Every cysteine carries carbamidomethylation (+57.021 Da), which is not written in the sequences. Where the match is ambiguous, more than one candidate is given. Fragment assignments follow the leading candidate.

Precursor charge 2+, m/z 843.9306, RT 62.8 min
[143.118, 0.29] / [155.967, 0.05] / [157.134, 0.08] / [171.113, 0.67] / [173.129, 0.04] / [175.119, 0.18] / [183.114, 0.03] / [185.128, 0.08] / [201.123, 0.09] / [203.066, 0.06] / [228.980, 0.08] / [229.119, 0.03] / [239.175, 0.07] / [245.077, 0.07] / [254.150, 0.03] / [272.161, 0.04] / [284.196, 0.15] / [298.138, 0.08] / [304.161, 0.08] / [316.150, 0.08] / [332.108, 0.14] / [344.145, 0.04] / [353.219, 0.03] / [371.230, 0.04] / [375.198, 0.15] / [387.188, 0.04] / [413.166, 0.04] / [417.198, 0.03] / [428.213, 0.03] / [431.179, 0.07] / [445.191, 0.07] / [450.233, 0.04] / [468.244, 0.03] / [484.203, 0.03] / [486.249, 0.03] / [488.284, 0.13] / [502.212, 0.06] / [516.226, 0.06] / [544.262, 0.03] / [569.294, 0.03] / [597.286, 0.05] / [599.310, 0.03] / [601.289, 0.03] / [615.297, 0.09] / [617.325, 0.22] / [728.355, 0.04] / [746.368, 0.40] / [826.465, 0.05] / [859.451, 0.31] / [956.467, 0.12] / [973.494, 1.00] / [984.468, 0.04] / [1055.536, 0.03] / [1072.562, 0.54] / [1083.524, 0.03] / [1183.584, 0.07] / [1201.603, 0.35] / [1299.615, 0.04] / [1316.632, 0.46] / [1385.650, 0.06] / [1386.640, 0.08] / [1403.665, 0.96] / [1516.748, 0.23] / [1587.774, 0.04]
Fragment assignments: y1 = 175.12 | y2 = 304.16 | y3 = 375.20 | y4 = 488.28 | y5 = 617.33 | y6 = 746.37 | y7 = 859.45 | y8 = 973.49 | y9 = 1072.56 | y10 = 1201.60 | y11 = 1316.63 | y12 = 1403.67 | y13 = 1516.75 | y14 = 1587.77 | b2 = 171.11 | b3 = 284.20 | b4 = 371.23 | b6 = 615.30 | y5-18 = 599.31 | y6-18 = 728.36 | y8-17 = 956.47 | y9-17 = 1055.54 | y10-18 = 1183.58 | y11-17 = 1299.62 | y12-18 = 1385.65 | y12-17 = 1386.64 | b4-18 = 353.22 | b5-18 = 468.24 | b6-18 = 597.29 | a2 = 143.12 | int(AL-28) = 157.13 | int(LS-28) = 173.13 | int(LS-18) = 183.11 | int(AL) = 185.13 | int(LS) = 201.12 | int(SD) = 203.07 | int(EV) = 229.12 | int(DE) = 245.08 | int(ALS-18) = 254.15 | int(ALS) = 272.16 | int(LSD-18) = 298.14 | int(LSD) = 316.15 | int(SDE) = 332.11 | int(DEV) = 344.15 | int(ALSD) = 387.19 | int(SDEV) = 431.18 | int(LSDE) = 445.19
Suggested sequence: VALSDEVNLEELAER (confident, 99%)
Mods: none; Monoisotopic mass: 1685.8472 Da; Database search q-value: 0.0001; Residues whose order the peaks leave open: none

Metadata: Sample conditions: organism: Metallosphaera javensis; material: whole cells; treatment: none (host monoculture). Proteins were proteolysed with trypsin. Instrument: Orbitrap Exploris 480, HCD.